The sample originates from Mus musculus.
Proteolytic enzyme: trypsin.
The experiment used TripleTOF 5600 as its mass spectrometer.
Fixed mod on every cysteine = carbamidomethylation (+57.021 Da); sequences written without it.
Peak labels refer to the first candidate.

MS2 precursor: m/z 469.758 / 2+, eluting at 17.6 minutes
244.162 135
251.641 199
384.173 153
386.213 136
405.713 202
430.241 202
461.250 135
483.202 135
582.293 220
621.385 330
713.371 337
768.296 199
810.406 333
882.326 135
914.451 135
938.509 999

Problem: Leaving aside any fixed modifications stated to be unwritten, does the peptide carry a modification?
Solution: None.

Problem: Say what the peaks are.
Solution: 244.16 y2; 430.24 y3; 713.37 y6; 810.41 y7; 405.71 y7 2+; 461.25 prec-NH3 2+

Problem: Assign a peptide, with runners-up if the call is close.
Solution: KPPADWPK - almost certain, 98%